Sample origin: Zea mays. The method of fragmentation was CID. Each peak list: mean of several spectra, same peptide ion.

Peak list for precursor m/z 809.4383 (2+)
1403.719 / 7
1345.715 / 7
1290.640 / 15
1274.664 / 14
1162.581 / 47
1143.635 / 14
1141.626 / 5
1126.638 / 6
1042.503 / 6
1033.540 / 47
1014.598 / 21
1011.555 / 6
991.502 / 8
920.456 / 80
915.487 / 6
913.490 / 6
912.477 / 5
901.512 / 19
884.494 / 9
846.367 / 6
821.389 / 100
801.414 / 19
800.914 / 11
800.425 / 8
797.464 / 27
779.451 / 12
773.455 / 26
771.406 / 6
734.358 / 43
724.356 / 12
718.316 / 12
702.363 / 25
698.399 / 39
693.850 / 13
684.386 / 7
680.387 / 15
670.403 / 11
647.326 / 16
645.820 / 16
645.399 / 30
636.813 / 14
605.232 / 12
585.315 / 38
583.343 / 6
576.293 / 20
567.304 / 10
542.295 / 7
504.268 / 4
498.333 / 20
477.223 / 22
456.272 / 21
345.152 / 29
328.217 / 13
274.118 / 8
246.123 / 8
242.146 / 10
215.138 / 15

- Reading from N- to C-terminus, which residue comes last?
  K, that is, lysine.

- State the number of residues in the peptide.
  It contains 15 residues.

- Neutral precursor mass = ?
  The value is 1616.862 Da, the product of (m/z − 1.00728) and 2.

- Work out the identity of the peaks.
  215.14 b2
242.15 LQ internal
328.22 b3
456.27 b4
477.22 y4
567.30 b5-H2O
576.29 y5
585.32 b5
636.81 y12-H2O(2+)
645.82 y12(2+)
647.33 y6
670.40 a6
680.39 b6-H2O
693.85 y13-NH3(2+)
698.40 b6
702.36 y13(2+)
734.36 y7
779.45 b7-H2O
797.46 b7
800.43 parent-H2O(2+)
800.91 parent-NH3(2+)
801.41 parent-NH3(2+) isotope
821.39 y8
884.49 b8
920.46 y9
1033.54 y10
1141.63 b11
1162.58 y11
1290.64 y12
1403.72 y13

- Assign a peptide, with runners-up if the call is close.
  TLLQELVSSAVQSDK - very high, 99%